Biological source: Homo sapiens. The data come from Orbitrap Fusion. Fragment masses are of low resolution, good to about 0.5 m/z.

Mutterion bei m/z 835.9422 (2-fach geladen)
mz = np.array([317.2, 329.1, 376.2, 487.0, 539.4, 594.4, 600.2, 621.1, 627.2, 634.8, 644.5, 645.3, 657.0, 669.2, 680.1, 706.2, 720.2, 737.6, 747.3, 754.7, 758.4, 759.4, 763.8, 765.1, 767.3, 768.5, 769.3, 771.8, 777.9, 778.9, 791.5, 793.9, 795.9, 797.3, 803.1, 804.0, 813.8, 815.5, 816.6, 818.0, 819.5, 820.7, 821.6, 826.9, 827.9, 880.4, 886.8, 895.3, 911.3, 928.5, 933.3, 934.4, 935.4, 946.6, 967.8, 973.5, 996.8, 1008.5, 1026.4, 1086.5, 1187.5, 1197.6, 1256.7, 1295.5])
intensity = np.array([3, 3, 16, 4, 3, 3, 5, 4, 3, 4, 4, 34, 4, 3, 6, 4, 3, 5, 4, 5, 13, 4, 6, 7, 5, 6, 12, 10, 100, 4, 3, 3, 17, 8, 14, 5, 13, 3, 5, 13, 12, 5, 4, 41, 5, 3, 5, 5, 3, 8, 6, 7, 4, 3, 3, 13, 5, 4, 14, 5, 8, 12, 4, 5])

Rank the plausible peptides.
(tmt)-SS(ph)TLSQLPGDK(tmt) - 85%; or (tmt)-S(ph)STLSQLPGDK(tmt) - 5%; or (tmt)-SST(ph)LSQLPGDK(tmt) - 5%
Localization is not certain.

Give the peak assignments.
prec-H2O²⁺ at 826.9 | y4 at 645.3 | y1 at 376.2 | b7 at 1026.4 | y7 at 973.5 | y5 at 758.4 | b10-H3PO4 at 1197.6 | b7-H3PO4 at 928.5 | y9 at 1187.5 | y8 at 1086.5 | b4-H3PO4 at 600.2 | b6-H2O at 895.3 | b10 at 1295.5 | b5-H2O at 767.3 | y10-H3PO4 at 1256.7 | b7-H2O at 1008.5 | y5+i at 759.4 | b1 at 317.2 | y9²⁺ at 594.4 | y4-H2O at 627.2

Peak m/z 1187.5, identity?
Ion: y9. m/z: 1187.5. Corresponds to the last 9 residues (TLSQLPGDK), charge 1+.